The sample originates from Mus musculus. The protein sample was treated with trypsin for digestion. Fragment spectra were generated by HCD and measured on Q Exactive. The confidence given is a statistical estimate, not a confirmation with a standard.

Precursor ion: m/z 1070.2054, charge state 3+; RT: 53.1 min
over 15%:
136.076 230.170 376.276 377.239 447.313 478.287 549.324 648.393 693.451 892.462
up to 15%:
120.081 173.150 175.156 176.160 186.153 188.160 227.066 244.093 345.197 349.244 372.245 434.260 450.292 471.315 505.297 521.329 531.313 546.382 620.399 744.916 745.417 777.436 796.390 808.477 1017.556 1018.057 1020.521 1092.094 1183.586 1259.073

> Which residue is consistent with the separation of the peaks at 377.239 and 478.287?
The difference is 101.048, which corresponds to threonine (T), residue mass 101.048.

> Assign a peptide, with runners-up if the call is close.
[TMT6plex]-FTAVEDQYYC[Carbamidomethyl]VDC[Carbamidomethyl]YK[TMT6plex]N[Deamidated]FVAK[TMT6plex]
Confidence: 99%

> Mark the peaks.
imm(F) = 120.081 | imm(Y) = 136.076 | cleaved tag = 230.170 | int DQ = 244.093 | a1+ = 349.244 | y1+ = 376.276 | b1+ = 377.239 | y2+ = 447.313 | a2+ = 450.292 | b2+ = 478.287 | a3+ = 521.329 | b3-H2O+ = 531.313 | y3+ = 546.382 | b3+ = 549.324 | a4+ = 620.399 | b4+ = 648.393 | y4+ = 693.451 | y8++ = 744.916 | y8++ iso1 = 745.417 | b5+ = 777.436 | int DC[Carbamidomethyl]YK[TMT6plex] = 796.390 | y5+ = 808.477 | b6+ = 892.462 | b7+ = 1020.521 | b8+ = 1183.586

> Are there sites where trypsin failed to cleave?
Yes, 1: after K15.